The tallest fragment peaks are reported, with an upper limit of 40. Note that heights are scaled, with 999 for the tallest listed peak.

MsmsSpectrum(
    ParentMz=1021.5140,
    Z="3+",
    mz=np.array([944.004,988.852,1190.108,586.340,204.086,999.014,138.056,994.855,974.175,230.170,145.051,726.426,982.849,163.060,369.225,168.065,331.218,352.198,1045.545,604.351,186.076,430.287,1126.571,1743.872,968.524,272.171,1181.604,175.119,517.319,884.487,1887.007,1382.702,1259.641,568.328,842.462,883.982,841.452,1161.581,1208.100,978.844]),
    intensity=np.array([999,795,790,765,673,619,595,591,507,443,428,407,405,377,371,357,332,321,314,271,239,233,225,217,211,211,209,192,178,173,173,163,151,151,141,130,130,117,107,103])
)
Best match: [+229.1629]-TVSSPPTS[+79.9663]PRPGSAATMASSTSNIVPPR (fair); else [+229.1629]-TVSS[+79.9663]PPTSPRPGSAATMASSTSNIVPPR (speculative)
The doubt is over which residue is modified.
Observed mass: 3061.520 Da
Explained peaks for the first candidate:
175.119,y1
272.171,y2
369.225,y3
1259.641,y12
1743.872,y18
999.014,y20++
331.218,b1
430.287,b2
517.319,b3
604.351,b4
352.198,y3-NH3
586.340,b4-H2O
968.524,b8-H3PO4
988.852,precursor-H3PO4+++
230.170,tag ion

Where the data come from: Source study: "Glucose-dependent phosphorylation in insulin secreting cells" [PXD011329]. Sample source (organism): Rattus norvegicus. Recorded for this sample: strain: INS-1E; material: cell lysate; medium: Krebs-Ringer bicarbonate HEPES buffer; extract: TiO2 phosphopeptide-enriched; multiplexed conditions: high glucose 16.7 mM and low glucose 2.5 mM at 5, 30 and 60 min. The digestion used trypsin. Which instrument? LTQ Orbitrap Elite.